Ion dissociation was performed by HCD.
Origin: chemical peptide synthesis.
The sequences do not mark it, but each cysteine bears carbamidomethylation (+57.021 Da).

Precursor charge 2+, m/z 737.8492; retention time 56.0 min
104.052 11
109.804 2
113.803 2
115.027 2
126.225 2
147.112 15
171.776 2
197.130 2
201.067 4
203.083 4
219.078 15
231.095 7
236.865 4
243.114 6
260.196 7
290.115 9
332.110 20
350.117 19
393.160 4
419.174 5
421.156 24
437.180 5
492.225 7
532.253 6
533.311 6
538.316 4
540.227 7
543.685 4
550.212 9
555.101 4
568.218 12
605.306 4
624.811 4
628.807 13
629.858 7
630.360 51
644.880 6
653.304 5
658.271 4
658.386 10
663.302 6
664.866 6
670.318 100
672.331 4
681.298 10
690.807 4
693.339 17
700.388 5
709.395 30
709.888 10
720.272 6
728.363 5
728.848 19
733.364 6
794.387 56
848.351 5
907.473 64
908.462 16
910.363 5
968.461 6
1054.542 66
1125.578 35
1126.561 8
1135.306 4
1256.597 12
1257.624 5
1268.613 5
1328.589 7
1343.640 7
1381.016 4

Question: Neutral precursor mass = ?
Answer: Applying (m/z − 1.00728) × 2 yields 1473.684 Da.

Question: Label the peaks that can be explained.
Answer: y1 +K at 147.112, y2 +L at 260.196, y4 +CL at 533.311, y5 +C at 693.339, y6 +T at 794.387, y7 +L at 907.473, y8 +F at 1054.542, y9 +A at 1125.578, y10 +M at 1256.597, y10++ at 628.807, y11 +S at 1343.640, y11++ at 672.331, b2 +MS at 219.078, b3 +M at 350.117, b4 +A at 421.156, b5 +F at 568.218, b6 +L at 681.298, b11 at 1328.589, b2-H2O at 201.067, b3-H2O at 332.110, b5-H2O at 550.212, b6-H2O at 663.302, a4 at 393.160, a5 at 540.227, precursor-H2O++ at 728.848, internal MA at 203.083, internal SMA at 290.115, imm. M at 104.052

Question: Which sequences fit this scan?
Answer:
- MSMAFLTCCLLK | near certain

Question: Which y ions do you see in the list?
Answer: y1, y2, y4, y5, y6, y7, y8, y9, y10 and y11.

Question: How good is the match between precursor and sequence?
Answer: theoretical_mz=737.8499; error=-0.9 ppm.

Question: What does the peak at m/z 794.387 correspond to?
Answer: m/z 794.387 represents y6, namely the last 6 residues (TCCLLK), charge 1+.

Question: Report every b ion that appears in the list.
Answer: b2, b3, b4, b5, b6 and b11.